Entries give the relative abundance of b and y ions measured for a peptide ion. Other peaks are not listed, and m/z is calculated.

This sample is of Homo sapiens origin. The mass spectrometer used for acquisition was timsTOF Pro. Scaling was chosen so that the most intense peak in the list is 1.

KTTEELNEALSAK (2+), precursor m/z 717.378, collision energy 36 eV
305.1819=0.80 y3
489.3031=0.47 y5
618.3457=0.76 y6
845.4727=0.72 y8
945.4524=1.00 b8
1016.4895=0.57 b9
1129.5735=0.52 b10
1216.6056=0.43 b11
1305.6532=0.52 y12

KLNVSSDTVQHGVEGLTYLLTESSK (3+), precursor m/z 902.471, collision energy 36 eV
276.1372=0.98 y5++
321.1768=0.78 y3
605.3148=0.75 b11++
633.8255=0.44 b12++
664.3512=0.27 y6
744.3887=0.74 b7
747.8810=0.47 b14++
777.4352=0.44 y7
817.4252=0.42 y15++
832.9338=0.39 b16++
845.4363=0.47 b8
883.4576=0.64 b17++
940.4986=0.44 y8
944.5048=0.36 b9
981.5126=0.54 y18++
1041.5463=0.53 y9
1072.5634=0.34 b10
1082.5420=0.32 y20++
1126.0581=0.33 y21++
1154.6304=0.20 y10
1232.6138=0.65 y23++
1266.6437=0.47 b12
1289.1558=0.64 y24++
1496.7843=1.00 y14

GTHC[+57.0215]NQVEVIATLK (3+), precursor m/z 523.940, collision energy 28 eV
349.6374=1.00 b6++
361.2445=0.80 y3
432.2816=0.75 y4
456.1660=0.58 b4
545.3657=0.53 y5
644.4341=0.60 y6
698.2675=0.80 b6
773.4767=0.65 y7
797.3359=0.41 b7

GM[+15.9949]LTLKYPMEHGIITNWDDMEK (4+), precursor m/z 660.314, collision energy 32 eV
407.1959=0.46 y3
519.7135=0.32 y8++
522.2228=0.26 y4
632.7975=0.46 y10++
637.2498=0.24 y5
661.3083=0.47 y11++
729.8377=0.60 y12++
823.3291=1.00 y6
859.8793=0.15 y14++
908.4056=0.45 y15++
937.3720=0.40 y7
1038.4197=0.34 y8
1151.5038=0.17 y9
1321.6093=0.22 y11

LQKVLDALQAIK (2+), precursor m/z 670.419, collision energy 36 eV
331.2340=0.31 y3
370.2449=0.49 b3
459.2926=0.62 y4
469.3133=0.34 b4
572.3766=0.72 y5
582.3973=0.45 b5
643.4138=0.06 y6
697.4243=0.44 b6
758.4407=0.61 y7
768.4614=0.26 b7
871.5247=1.00 y8
970.5931=0.93 y9
1009.6041=0.32 b9
1080.6411=0.29 b10
1098.6881=0.39 y10
1193.7252=0.33 b11

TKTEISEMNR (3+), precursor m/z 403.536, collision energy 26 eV
230.1499=0.14 b2
289.1619=0.10 y2
331.1976=0.08 b3
375.1842=0.09 y6++
420.2024=0.22 y3
460.2402=0.14 b4
549.2449=0.23 y4
554.2768=0.16 y9++
573.3243=0.20 b5
636.2770=1.00 y5
660.3563=0.06 b6
749.3610=0.14 y6
789.3989=0.07 b7
979.4513=0.09 y8

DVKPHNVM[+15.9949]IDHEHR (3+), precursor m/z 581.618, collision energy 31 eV
312.1779=0.68 y2
347.1568=1.00 y5++
469.2317=0.70 b8++
578.2794=0.32 y4
652.3016=0.93 y10++
691.3522=0.21 b6
693.3063=0.38 y5
700.8281=0.51 y11++
764.8755=0.81 y12++
790.4206=0.73 b7
806.3904=0.26 y6
953.4258=0.36 y7

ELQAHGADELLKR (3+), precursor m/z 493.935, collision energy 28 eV
354.1772=0.40 b7++
416.2980=0.55 y3
422.7480=0.48 y7++
442.2296=0.52 b4
451.2587=0.81 y8++
519.7881=0.64 y9++
529.3820=0.71 y4
555.3067=1.00 y10++
579.2885=0.29 b5
619.3360=0.40 y11++
658.4246=0.40 y5
675.8781=0.43 y12++
773.4516=0.53 y6
822.3741=0.31 b8
844.4887=0.41 y7
901.5101=0.38 y8
951.4166=0.40 b9

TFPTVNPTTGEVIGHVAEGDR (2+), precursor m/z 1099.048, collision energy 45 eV
347.1674=0.95 y3
546.2922=0.43 b5
646.3155=0.28 y6
660.3351=0.89 b6
840.3959=0.63 y8
1145.5474=1.00 b11
1244.6157=0.54 b12
1357.6998=0.35 b13
1537.7605=0.25 y15

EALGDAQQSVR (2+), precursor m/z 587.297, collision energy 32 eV
361.2194=0.57 y3
489.2780=0.79 y4
617.3365=0.75 y5
688.3737=1.00 y6
803.4006=0.60 y7
860.4221=0.98 y8
973.5062=0.30 y9
1044.5432=0.22 y10

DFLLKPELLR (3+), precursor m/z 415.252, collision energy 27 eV
288.2030=0.23 y2
314.1949=0.20 y5++
378.2423=0.12 y6++
401.2871=0.18 y3
530.3297=0.29 y4
627.3824=1.00 y5
755.4774=0.19 y6
868.5615=0.11 y7